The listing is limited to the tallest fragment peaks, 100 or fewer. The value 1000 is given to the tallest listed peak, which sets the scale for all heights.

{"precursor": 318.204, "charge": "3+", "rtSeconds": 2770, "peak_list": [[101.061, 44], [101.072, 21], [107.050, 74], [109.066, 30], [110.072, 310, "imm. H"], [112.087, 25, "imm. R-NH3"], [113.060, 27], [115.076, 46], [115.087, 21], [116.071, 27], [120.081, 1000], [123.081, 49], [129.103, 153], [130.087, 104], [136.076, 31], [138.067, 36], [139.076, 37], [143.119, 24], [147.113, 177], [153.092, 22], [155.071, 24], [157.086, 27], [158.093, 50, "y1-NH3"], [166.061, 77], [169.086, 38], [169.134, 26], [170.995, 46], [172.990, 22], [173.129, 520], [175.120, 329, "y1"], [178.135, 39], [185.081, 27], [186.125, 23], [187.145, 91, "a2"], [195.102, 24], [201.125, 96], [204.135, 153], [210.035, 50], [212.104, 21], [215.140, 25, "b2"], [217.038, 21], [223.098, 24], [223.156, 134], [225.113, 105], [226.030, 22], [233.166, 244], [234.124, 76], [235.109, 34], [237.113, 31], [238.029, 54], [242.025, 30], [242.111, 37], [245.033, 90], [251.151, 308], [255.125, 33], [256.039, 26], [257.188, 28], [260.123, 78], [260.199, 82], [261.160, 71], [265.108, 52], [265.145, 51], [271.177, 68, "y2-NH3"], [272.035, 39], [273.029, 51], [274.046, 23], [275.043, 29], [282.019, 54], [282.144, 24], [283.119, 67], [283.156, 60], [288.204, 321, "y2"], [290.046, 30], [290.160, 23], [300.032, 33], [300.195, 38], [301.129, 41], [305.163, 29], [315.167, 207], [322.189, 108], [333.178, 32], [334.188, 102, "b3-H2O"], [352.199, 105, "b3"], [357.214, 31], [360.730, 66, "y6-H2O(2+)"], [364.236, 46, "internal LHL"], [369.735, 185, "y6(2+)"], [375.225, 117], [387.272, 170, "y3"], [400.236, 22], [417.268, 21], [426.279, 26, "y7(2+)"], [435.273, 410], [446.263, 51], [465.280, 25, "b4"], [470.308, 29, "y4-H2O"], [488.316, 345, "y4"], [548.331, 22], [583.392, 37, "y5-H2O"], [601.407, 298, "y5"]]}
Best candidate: TLHLTVLR 0.98
Modified residues: none; Elemental formula: C43H77N13O11; Calculated mass: 951.5866 Da; Share of listed intensity explained: 30%; Cleavages seen: 7 of 7; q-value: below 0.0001; Observed mass: 951.590 Da

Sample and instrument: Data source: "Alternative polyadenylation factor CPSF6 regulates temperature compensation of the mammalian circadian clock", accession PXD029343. Organism of origin: Homo sapiens. Experimental condition: strain: U-2 OS; material: cells. Protease: trypsin. Fragmentation: HCD; instrument: Q Exactive HF.